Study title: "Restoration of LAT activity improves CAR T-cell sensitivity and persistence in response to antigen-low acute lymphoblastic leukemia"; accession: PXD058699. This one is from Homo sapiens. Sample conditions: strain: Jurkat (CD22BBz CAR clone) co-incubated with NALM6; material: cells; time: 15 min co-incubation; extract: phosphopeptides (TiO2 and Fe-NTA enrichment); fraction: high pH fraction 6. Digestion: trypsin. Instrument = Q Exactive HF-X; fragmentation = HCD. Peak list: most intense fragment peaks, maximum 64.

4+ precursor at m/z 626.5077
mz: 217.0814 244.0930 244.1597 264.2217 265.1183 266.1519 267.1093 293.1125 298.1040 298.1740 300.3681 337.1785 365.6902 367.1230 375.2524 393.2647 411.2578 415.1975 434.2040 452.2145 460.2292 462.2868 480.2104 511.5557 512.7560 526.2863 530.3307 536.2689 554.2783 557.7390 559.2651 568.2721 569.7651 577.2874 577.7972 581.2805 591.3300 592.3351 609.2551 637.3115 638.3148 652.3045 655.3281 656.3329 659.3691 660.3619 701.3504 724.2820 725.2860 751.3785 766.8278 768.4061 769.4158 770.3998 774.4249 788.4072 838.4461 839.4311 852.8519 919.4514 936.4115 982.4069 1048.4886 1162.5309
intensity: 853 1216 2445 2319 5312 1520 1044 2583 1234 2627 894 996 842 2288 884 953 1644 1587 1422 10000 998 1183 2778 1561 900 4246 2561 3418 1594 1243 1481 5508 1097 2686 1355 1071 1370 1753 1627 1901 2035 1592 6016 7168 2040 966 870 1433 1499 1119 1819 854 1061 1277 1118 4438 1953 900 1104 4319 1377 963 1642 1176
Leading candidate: YEK(+4.03)EFGDGS(+79.97)DENEMEEHELK(+4.03)
Match confidence: confident
PTMs: a SILAC label on K3, phosphorylation on S9 and a SILAC label on K20
Chemical formula: C101H140[2H]8N25O45PS
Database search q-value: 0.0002
Neutral mass: 2502.002 Da
Residues the ladder does not order: Y1-E2, K3-E4, G6-E11, L19-K20
Annotated peaks: 265.1183 (a2) | 788.4072 (y6) | 919.4514 (y7) | 536.2689 (b4-H2O) | 293.1125 (b2) | 530.3307 (y4) | 264.2217 (y2) | 659.3691 (y5) | 766.8278 (y13-H3PO4++) | 1048.4886 (y8) | 554.2783 (b4) | 770.3998 (y6-H2O) | 557.7390 (b10-H3PO4++) | 1162.5309 (y9) | 852.8519 (y15-H3PO4++) | 460.2292 (y7++) | 393.2647 (y3) | 375.2524 (y3-H2O) | 701.3504 (b5)